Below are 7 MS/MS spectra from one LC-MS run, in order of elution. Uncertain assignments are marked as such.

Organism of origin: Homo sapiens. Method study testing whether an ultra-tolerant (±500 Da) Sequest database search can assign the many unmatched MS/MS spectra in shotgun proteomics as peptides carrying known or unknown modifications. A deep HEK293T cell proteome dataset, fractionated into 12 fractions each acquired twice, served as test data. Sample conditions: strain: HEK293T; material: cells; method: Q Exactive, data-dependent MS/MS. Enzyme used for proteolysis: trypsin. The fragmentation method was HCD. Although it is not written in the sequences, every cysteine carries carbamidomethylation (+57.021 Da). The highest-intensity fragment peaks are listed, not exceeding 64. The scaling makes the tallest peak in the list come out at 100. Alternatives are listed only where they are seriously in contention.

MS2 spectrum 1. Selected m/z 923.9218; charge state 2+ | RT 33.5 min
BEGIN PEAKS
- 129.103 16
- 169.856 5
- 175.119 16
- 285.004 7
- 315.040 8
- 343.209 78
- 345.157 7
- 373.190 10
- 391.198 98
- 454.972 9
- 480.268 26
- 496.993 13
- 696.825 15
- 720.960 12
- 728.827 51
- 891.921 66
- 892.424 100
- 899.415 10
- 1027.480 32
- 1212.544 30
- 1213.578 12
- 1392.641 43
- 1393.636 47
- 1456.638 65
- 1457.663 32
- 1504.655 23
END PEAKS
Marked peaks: 892.424 = precursor-64^2 M+1, 391.198 = b3, 343.209 = y3, 891.921 = precursor-64^2, 1456.638 = y13, 728.827 = y13^2, 1393.636 = y13-64 M+1, 1392.641 = y13-64, 1027.480 = y9, 1212.544 = y11, 480.268 = y4, 175.119 = y1, 696.825 = y13-64^2, 899.415 = y8, 373.190 = b3-18
Matches:
  KFDPM[+15.9949]GQQTCSAHPAR - fairly confident, 90%
Error: +2.2 ppm
Measured neutral mass: 1845.829 Da
Residues whose order the peaks leave open: K1-D3, P4-M5, G6-Q7, T9-A12, P14-A15

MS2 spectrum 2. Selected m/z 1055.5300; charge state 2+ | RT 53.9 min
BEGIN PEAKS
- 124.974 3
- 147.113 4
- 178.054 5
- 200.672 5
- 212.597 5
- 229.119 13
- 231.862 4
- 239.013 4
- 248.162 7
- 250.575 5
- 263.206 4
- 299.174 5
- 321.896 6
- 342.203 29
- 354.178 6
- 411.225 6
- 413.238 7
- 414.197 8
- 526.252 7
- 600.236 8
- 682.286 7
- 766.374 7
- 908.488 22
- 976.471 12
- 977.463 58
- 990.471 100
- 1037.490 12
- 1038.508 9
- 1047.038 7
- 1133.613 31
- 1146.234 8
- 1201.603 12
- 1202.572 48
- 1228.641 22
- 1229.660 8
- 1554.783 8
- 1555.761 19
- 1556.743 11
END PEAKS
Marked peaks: 977.463 = y8, 1202.572 = y11, 1133.613 = b11, 908.488 = b8, 1555.761 = y14, 1047.038 = precursor-17^2, 526.252 = y4, 248.162 = y2, 354.178 = internal-QQP, 411.225 = y3, 299.174 = internal-IGQ, 147.113 = y1
Matches:
  KIGQQPQQPGAPPQQ[+0.9840]DYTK - tentative, 50%
  KIGQQPQQPGAPPQ[+0.9840]QDYTK - tentative, 40%
Measured neutral mass: 2109.045 Da

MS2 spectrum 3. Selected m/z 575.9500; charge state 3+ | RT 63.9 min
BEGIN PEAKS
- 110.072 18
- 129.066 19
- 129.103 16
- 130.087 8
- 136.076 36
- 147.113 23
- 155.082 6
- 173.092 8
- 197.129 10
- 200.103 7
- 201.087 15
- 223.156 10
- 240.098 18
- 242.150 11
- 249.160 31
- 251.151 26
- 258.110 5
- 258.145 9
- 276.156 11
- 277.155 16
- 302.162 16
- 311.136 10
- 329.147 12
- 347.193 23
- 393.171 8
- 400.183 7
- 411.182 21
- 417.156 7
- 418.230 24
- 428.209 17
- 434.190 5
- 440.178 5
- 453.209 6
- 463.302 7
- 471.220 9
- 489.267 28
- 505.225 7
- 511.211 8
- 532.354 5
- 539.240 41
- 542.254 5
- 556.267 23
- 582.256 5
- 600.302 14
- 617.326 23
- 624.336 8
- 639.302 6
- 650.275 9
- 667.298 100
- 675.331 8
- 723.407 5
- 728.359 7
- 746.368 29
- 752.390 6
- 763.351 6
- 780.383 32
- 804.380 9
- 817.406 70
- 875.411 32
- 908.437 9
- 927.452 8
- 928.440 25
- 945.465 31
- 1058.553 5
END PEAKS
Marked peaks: 667.298 = b5, 817.406 = y8, 539.240 = b4, 780.383 = b6, 945.465 = y9, 746.368 = y7, 489.267 = y5, 251.151 = b2, 928.440 = y9-17, 418.230 = y4, 347.193 = y3, 617.326 = y6, 147.113 = y1, 411.182 = b3, 110.072 = H immonium, 240.098 = internal-EQ-18, 129.103 = y1-18, 201.087 = internal-AE, 600.302 = y6-17, 329.147 = internal-QAE, 276.156 = y2, 242.150 = internal-QL, 223.156 = a2, 311.136 = internal-QAE-18, 258.145 = y2-18, 908.437 = b7, 650.275 = b5-17, 173.092 = internal-AE-28, 130.087 = y1-17, 927.452 = y9-18, 393.171 = b3-18, 400.183 = internal-AEQA, 417.156 = internal-CQQ, 200.103 = internal-QA, 728.359 = y7-18, 752.390 = a6, 639.302 = a5, 763.351 = b6-17, 1058.553 = y10, 258.110 = internal-EQ
Matches:
  HLCQQLQAEQAAAEK isolated at M+1 - fairly confident, 90%
Measured neutral mass: 1724.828 Da (M+1 peak)
Residues whose order the peaks leave open: H1-L2

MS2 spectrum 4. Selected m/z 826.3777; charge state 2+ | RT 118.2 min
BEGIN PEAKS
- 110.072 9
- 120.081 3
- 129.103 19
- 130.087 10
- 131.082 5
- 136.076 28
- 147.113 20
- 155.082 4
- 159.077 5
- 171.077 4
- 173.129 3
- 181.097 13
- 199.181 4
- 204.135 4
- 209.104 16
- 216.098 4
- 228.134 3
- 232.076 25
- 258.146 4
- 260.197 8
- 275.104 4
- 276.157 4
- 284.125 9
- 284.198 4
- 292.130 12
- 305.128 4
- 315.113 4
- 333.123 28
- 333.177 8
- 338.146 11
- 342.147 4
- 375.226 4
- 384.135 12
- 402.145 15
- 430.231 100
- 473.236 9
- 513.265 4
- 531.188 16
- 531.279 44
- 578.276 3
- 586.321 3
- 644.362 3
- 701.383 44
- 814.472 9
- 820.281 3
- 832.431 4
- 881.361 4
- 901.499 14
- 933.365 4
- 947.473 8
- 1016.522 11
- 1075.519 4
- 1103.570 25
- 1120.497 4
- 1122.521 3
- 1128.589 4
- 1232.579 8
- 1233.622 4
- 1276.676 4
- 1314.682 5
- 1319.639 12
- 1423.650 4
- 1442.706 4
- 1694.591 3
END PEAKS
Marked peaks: 430.231 = y4, 531.279 = y5, 701.383 = y7, 333.123 = b3, 1103.570 = y11, 232.076 = b2, 147.113 = y1, 129.103 = y1-18, 531.188 = b5-18, 402.145 = b4-18, 901.499 = y9, 1319.639 = y13, 1016.522 = y10, 130.087 = y1-17, 814.472 = y8, 284.125 = internal-PGE, 333.177 = y3, 276.157 = y2, 305.128 = a3, 258.146 = y2-18, 155.082 = internal-PG, 284.198 = internal-IGL, 933.365 = b9-18, 315.113 = b3-18, 513.265 = y5-18, 644.362 = y6, 820.281 = b8-18
Matches:
  [+43.0058]-GMTSESDSIGLTPGEK - confident, 99%
Error: +0.1 ppm
Measured neutral mass: 1650.741 Da
Residues whose order the peaks leave open: G1-M2, S4-E5

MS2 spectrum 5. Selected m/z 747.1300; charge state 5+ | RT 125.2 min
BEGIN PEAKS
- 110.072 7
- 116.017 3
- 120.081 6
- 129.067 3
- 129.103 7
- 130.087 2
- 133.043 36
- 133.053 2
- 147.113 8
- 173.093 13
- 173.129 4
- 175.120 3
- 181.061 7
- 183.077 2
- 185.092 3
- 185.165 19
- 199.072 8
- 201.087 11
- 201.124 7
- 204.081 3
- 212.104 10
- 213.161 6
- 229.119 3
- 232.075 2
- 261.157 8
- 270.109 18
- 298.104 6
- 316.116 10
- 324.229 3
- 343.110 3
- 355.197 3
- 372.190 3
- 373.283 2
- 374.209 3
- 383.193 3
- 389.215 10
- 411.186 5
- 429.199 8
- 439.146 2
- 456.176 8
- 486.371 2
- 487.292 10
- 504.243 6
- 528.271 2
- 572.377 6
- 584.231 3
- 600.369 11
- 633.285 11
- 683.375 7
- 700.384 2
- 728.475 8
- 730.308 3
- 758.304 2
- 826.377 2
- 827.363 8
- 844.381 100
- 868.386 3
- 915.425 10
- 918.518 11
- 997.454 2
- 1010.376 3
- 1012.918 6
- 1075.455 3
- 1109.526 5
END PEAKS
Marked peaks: 844.381 = y8, 133.043 = C(cam) immonium, 185.165 = internal-LV-28, 270.109 = internal-PDG, 173.093 = a2, 201.087 = b2, 633.285 = y6, 915.425 = y9, 316.116 = b3, 389.215 = y4, 212.104 = internal-PN, 261.157 = y3, 147.113 = y1, 827.363 = y8-17, 429.199 = b4, 456.176 = internal-PNED, 201.124 = internal-VT, 110.072 = H immonium, 129.103 = y1-18, 504.243 = y5, 213.161 = internal-LV, 120.081 = F immonium, 298.104 = b3-18, 411.186 = b4-18, 173.129 = internal-VT-28, 372.190 = y4-17, 229.119 = internal-DL, 1075.455 = y10, 204.081 = internal-CA-28, 383.193 = internal-PDGL, 730.308 = y7-17, 584.231 = internal-PNEDQ, 129.067 = internal-GA, 528.271 = b5, 130.087 = y1-17, 232.075 = internal-CA, 183.077 = b2-18, 826.377 = y8-18
Matches:
  EADLVTTHELGHN[+0.9840]FGAEHDPDGLAECAPNEDQGGK - fairly confident, 85%
Error: +1.6 ppm
Measured neutral mass: 3730.614 Da
Residues whose order the peaks leave open: E1-A2, T6-E25, P28-N29

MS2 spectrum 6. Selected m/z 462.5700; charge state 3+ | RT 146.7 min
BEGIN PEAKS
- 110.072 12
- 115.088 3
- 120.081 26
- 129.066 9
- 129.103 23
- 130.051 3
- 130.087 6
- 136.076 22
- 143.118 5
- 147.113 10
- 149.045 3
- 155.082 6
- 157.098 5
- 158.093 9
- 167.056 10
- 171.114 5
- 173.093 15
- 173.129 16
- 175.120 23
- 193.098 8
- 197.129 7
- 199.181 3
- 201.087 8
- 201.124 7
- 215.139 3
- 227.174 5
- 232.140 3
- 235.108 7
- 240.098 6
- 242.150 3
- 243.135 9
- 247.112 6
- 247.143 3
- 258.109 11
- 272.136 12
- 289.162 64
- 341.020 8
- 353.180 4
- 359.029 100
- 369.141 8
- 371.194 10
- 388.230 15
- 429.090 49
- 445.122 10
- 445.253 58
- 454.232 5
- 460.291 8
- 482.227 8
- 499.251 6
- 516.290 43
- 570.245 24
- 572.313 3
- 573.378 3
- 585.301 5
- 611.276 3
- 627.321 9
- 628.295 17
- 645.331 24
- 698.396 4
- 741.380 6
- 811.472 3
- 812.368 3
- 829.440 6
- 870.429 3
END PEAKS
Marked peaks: 289.162 = y3, 445.253 = y5, 516.290 = y6, 645.331 = y7, 175.120 = y1, 628.295 = b6, 388.230 = y4, 272.136 = y3-17, 258.109 = internal-EAG, 371.194 = b4, 627.321 = y7-18, 158.093 = y1-17, 129.066 = b2, 482.227 = b5-17, 741.380 = b7, 240.098 = internal-EAG-18, 499.251 = b5, 353.180 = b4-18, 242.150 = b3, 870.429 = b8, 232.140 = y2
Matches:
  AGLEQELEAGVGGR - fairly confident, 90%
Error: -4.7 ppm
Measured neutral mass: 1384.688 Da
Residues whose order the peaks leave open: A1-G2

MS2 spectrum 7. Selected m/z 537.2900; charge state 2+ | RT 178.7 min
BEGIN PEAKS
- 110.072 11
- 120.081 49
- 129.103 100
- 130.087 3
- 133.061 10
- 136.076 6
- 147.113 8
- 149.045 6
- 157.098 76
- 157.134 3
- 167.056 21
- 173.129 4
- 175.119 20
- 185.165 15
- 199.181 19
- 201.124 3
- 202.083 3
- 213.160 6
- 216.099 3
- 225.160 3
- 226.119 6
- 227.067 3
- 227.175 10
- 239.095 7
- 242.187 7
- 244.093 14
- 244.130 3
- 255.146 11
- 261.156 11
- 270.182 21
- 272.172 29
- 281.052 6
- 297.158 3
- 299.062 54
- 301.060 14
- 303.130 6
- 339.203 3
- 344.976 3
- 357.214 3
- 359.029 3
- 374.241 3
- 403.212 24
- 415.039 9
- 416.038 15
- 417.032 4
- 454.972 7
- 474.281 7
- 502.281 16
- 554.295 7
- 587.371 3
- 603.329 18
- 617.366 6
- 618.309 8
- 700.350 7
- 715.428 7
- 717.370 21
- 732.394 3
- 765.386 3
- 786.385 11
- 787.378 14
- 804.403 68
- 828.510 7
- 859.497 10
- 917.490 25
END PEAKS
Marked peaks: 129.103 = a1, 157.098 = b1, 804.403 = y7, 272.172 = y2, 917.490 = y8, 403.212 = y3, 717.370 = y6, 270.182 = b2, 175.119 = y1, 603.329 = y5, 502.281 = y4, 787.378 = y7-17, 255.146 = y2-17, 554.295 = b5-18, 700.350 = y6-17, 242.187 = a2, 303.130 = internal-SNT, 173.129 = internal-LS-28, 357.214 = b3, 339.203 = b3-18, 201.124 = internal-LS, 216.099 = internal-NT, 202.083 = internal-SN
Matches:
  [+43.0058]-LLSNTVMPR - fairly confident, 90%
Error: -4.2 ppm
Measured neutral mass: 1072.565 Da
Residues whose order the peaks leave open: none